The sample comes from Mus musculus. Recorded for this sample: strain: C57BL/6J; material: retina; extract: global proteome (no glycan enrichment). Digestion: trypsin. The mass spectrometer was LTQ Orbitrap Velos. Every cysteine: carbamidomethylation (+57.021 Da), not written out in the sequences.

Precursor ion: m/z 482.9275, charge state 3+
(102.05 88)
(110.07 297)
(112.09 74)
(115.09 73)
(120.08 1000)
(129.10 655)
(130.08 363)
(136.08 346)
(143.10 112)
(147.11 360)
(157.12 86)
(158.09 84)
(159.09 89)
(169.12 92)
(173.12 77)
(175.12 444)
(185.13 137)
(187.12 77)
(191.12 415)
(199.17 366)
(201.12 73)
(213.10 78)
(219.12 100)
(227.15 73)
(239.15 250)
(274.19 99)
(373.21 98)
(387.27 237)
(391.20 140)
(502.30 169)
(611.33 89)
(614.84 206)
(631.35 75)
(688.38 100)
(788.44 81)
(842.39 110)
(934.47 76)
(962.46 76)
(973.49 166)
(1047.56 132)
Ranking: {"AFVRPSGTEDIVR": 0.99}
Mods: none
Calculated monoisotopic mass: 1445.7627 Da
Precursor mass error: -1.4 ppm
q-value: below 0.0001
From protein: Phosphoacetylglucosamine mutase (Pgm3, Q9CYR6)
Residues: 493-505
Species: Mus musculus
Measured neutral mass: 1445.761 Da
Fragment assignments:
immonium E 102.05
immonium R-NH3 112.09
immonium F 120.08
y1 175.12
a2 191.12
y2 274.19
y3 387.27
y4 502.30
y11 2+ 614.84
y5 631.35
y12 2+ 688.38
y9 973.49